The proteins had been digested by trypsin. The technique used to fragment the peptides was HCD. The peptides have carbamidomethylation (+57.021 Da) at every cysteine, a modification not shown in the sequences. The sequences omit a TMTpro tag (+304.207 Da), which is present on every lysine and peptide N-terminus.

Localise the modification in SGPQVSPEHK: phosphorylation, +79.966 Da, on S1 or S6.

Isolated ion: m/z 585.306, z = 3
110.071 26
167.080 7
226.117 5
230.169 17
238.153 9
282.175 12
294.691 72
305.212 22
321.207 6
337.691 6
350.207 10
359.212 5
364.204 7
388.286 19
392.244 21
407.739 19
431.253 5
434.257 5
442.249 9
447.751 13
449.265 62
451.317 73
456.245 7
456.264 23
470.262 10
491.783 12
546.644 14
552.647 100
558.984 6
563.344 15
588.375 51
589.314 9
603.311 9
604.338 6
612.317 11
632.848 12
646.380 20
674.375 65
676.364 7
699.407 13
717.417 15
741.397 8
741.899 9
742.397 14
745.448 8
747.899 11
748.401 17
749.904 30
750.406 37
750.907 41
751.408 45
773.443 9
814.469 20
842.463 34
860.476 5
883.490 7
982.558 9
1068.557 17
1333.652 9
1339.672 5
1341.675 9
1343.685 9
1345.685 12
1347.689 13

What is seen for b1 at 392.244, b2 at 449.265 and b4 at 674.375 fits S6 and does not fit S1. The modification lies on S6, hence SGPQVS[Phospho]PEHK.

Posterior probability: 99%
Annotated peaks: {"110.071": "immonium H", "226.117": "internal PQ", "294.691": "y2^2", "305.212": "cleaved tag", "350.207": "y3-H2O^2", "359.212": "y3^2", "392.244": "b1", "407.739": "y4^2", "431.253": "b2-H2O", "442.249": "y5-H3PO4^2", "449.265": "b2", "451.317": "y1", "491.783": "y6-H3PO4^2", "552.647": "prec-H3PO4^3", "588.375": "y2", "603.311": "b9-H3PO4^2", "604.338": "y8-H3PO4^2", "632.848": "y9-H3PO4^2", "646.380": "a4", "674.375": "b4", "699.407": "y3-H2O", "717.417": "y3", "745.448": "a5", "773.443": "b5", "814.469": "y4", "842.463": "b6-H3PO4", "883.490": "y5-H3PO4", "982.558": "y6-H3PO4", "1068.557": "b8-H3PO4"}